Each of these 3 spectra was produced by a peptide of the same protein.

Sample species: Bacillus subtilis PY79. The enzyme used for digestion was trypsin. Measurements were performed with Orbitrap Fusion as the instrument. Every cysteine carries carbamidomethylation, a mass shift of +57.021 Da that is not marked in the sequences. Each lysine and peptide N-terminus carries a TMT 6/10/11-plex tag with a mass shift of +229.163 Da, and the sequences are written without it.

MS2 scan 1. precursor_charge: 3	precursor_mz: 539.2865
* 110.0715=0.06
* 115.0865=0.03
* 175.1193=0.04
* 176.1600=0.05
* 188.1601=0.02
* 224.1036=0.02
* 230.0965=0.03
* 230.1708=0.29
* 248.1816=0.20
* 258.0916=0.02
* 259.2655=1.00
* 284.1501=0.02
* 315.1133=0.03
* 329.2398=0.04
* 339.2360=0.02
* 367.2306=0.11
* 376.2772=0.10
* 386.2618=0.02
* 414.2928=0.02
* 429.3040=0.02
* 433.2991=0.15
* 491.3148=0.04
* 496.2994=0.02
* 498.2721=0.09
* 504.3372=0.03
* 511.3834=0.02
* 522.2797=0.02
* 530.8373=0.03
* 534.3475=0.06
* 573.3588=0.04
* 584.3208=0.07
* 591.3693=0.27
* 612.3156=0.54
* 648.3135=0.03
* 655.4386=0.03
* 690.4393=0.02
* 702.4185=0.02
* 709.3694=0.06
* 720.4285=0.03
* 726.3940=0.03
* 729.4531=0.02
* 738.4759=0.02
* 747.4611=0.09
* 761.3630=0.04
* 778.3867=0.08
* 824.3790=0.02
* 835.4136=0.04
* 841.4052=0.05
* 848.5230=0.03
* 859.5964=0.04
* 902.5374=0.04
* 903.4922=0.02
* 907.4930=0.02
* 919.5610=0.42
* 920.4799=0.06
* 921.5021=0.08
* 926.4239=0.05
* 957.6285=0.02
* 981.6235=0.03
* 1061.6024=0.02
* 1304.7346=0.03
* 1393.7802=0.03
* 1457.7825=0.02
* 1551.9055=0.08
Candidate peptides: {"HMNPCGVGTGK": "99%"}
Explained peaks: 612.32 b3, 230.17 tag ion, 591.37 y4, 433.30 y2, 367.23 b1, 376.28 y1, 498.27 b2, 747.46 y6, 584.32 a3, 534.35 y3, 110.07 imm(H), 709.37 b4, 926.42 b6, 573.36 y4-H2O, 315.11 internal PCG, 690.44 y5, 907.49 y7, 339.24 a1, 729.45 y6-H2O

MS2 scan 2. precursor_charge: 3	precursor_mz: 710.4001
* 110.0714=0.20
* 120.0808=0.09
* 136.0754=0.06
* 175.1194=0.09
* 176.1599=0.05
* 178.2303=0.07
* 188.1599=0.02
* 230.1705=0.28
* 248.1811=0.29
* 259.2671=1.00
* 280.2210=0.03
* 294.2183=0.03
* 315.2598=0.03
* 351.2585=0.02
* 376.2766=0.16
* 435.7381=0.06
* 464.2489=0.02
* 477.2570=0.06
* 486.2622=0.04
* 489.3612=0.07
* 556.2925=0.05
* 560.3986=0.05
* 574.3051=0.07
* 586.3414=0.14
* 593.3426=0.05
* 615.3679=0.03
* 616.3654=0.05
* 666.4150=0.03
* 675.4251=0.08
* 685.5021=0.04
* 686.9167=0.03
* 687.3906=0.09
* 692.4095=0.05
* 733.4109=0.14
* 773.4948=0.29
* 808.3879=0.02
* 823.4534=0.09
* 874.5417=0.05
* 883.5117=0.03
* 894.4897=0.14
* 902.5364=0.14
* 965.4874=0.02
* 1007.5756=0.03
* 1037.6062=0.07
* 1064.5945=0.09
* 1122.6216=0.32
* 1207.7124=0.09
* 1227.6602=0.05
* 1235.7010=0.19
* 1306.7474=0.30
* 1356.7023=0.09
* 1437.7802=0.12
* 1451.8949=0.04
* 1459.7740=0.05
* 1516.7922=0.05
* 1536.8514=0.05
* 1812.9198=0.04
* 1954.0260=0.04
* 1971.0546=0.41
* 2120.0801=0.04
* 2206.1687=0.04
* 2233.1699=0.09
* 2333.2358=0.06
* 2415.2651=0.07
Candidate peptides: {"KADEYGIAMVFTGIR": "99%"}
Explained peaks: 1122.62 b6, 1306.75 b8, 773.49 b3, 230.17 tag ion, 1235.70 b7, 902.54 b4, 894.49 y8, 1437.78 b9, 175.12 y1, 1207.71 a7, 1064.59 y10, 120.08 imm(F), 823.45 y7, 1356.70 y12, 136.08 imm(Y), 1227.66 y11, 1536.85 b10, 692.41 y6, 593.34 y5, 874.54 a4, 1007.58 y9, 294.22 b1²⁺

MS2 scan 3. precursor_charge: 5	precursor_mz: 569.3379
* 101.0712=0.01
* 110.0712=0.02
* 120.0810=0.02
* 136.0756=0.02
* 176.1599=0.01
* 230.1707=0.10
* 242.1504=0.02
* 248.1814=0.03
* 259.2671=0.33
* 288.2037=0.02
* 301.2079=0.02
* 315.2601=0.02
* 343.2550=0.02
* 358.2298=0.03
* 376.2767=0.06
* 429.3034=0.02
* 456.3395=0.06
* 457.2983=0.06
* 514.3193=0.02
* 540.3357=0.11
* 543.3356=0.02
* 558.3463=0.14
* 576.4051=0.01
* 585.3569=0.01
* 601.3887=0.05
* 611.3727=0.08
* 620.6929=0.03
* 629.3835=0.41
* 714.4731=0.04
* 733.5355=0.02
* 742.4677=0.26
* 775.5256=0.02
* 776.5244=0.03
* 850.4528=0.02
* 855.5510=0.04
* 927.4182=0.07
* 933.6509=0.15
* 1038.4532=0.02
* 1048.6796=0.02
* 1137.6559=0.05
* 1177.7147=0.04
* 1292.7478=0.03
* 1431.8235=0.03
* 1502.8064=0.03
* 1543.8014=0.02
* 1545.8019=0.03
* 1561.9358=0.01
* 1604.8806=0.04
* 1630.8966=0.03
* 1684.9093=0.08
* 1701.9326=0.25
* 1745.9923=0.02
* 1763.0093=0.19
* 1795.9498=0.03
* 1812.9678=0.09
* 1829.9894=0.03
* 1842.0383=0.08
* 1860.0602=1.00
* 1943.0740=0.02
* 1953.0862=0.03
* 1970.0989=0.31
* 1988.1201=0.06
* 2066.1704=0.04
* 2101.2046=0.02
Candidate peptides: {"AGVTAIIQPGGSIRDEDSIKK": "99%"}
Explained peaks: 1860.06 y13, 629.38 b5, 1970.10 y14-H2O, 742.47 b6, 1763.01 y12, 933.65 y4, 558.35 b4, 540.34 b4-H2O, 230.17 tag ion, 611.37 b5-H2O, 1842.04 y13-H2O, 457.30 b3, 376.28 y1, 1988.12 y14, 601.39 a5, 855.55 b7, 714.47 a6, 1177.71 y6, 1292.75 y7, 1431.82 y8-NH3, 358.23 b2, 620.69 y13³⁺, 1745.99 y12-NH3, 429.30 a3, 2101.20 y15, 242.15 internal IQ, 1048.68 y5, 733.54 y2, 301.21 b1, 101.07 imm(Q), 1561.94 y9

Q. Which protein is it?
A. Bifunctional purine biosynthesis protein PurH (purH, P12048).

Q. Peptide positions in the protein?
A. HMNPCGVGTGK (275-285), AGVTAIIQPGGSIRDEDSIKK (474-494), KADEYGIAMVFTGIR (494-508).

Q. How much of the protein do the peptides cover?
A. 46 of 512 residues, which is 9%.